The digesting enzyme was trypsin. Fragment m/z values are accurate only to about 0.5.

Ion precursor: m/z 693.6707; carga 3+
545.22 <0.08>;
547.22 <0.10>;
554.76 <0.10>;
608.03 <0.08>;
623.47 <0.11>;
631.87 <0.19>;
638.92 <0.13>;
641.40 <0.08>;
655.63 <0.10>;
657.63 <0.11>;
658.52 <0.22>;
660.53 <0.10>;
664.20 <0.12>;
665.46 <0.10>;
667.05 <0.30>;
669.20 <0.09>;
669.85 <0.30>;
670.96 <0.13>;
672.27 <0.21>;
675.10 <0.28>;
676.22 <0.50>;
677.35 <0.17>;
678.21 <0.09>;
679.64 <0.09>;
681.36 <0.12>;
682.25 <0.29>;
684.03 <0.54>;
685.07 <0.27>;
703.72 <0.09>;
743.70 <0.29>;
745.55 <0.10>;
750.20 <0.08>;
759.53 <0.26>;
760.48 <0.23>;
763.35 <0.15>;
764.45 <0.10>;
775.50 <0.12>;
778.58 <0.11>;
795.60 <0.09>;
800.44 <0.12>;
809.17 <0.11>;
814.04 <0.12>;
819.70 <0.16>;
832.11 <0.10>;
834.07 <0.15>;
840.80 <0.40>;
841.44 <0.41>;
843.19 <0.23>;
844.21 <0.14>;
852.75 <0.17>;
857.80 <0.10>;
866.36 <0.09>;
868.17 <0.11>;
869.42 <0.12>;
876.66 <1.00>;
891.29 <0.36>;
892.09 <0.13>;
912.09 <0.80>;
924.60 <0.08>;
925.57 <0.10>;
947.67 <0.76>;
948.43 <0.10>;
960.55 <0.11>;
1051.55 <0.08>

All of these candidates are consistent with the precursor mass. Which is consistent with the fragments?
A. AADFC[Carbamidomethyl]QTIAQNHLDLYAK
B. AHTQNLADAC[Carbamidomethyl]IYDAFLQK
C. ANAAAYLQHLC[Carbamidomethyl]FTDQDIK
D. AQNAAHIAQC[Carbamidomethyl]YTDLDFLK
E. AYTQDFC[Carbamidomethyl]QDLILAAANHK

Which one? C, ANAAAYLQHLC[Carbamidomethyl]FTDQDIK. b and y ions matched: 1 for A, 4 for B, 9 for C, 3 for D and 1 for E.

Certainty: confident, 99%
Fragment annotation:
y10(2+) 638.92
y12(2+) 759.53
y13(2+) 840.80
y7 866.36
y14(2+) 876.66
y15(2+) 912.09
y16(2+) 947.67